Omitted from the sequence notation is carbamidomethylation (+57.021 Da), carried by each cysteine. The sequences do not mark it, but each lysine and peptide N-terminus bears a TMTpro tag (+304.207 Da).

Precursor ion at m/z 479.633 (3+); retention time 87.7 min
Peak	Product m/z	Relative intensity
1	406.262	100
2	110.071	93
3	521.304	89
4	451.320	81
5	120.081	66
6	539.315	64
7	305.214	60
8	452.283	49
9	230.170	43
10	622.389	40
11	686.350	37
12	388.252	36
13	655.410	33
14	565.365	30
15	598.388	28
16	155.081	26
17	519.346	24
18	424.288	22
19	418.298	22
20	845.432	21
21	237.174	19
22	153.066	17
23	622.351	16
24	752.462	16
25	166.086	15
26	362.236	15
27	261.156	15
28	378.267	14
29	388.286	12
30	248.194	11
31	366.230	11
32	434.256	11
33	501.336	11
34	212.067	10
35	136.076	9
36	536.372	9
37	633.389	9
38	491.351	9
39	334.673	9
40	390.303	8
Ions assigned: {"451.320": "y1 +K", "418.298": "b1 +L", "565.365": "b2 +F", "622.389": "b3 +G", "390.303": "a1", "110.071": "imm(H)", "120.081": "imm(F)", "305.214": "whole tag"}
Peptide matches:
- LFGHLNK	fairly confident, 85%
Mods: only the fixed ones | Share of listed intensity explained: 33%

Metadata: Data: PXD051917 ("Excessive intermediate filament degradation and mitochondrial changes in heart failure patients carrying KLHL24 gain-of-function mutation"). Organism of origin: Homo sapiens. The digest was prepared with trypsin. These are HCD spectra acquired on Orbitrap Exploris 480.